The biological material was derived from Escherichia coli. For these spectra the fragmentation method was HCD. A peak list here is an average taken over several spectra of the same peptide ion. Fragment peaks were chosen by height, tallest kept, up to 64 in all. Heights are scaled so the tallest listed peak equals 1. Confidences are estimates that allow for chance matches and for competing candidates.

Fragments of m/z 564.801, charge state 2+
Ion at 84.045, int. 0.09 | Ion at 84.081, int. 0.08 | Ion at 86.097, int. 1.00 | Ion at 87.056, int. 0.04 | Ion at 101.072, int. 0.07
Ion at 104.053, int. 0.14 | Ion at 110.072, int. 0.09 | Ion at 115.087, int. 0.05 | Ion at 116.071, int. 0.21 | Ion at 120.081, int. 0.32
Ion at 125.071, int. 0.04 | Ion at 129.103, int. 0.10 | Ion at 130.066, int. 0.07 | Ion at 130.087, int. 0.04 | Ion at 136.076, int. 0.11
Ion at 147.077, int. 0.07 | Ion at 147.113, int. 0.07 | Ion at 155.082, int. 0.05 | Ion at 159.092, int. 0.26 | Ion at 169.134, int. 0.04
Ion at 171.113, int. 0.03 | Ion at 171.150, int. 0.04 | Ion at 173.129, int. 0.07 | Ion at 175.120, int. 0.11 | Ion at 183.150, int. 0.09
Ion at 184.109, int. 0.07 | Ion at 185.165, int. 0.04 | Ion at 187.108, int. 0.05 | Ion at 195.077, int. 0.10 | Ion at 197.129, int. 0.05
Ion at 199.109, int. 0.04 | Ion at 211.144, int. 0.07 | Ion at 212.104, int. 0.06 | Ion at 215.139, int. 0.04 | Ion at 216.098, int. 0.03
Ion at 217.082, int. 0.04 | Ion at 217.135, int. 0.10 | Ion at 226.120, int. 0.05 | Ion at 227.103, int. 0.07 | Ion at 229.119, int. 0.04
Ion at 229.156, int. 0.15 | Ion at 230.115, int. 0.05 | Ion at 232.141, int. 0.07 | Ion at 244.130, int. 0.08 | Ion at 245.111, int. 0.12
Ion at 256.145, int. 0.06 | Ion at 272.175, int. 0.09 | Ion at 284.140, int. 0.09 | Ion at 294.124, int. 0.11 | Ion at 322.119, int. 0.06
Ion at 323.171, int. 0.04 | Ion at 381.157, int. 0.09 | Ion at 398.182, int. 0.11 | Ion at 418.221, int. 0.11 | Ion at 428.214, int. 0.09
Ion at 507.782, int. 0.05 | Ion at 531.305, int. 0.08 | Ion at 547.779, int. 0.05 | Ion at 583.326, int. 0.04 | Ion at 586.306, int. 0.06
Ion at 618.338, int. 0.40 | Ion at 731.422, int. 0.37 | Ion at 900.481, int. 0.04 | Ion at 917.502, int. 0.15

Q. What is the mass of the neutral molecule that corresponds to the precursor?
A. First m/z − 1.00728, then × 2: 1127.587 Da.

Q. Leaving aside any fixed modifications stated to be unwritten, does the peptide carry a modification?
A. Nope.

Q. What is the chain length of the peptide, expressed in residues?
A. 9 amino acid residues.

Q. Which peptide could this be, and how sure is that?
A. NPWLSLWGR [0.99]

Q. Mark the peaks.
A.
175.120: y1
232.141: y2
418.221: y3
531.305: y4
618.338: y5
731.422: y6
917.502: y7
507.782: y8 2+
212.104: b2
398.182: b3
900.481: y7-NH3
195.077: b2-NH3
381.157: b3-NH3
87.056: a1
184.109: a2
256.145: int. PW-CO
284.140: int. PW
86.097: imm. L/I
159.092: imm. W

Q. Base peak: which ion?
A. m/z 86.097 is labelled imm. L/I, which refers to the immonium ion of leucine or isoleucine.

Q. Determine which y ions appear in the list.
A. y1, y2, y3, y4, y5, y6, y7 and y8.

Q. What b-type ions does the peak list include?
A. b2 and b3.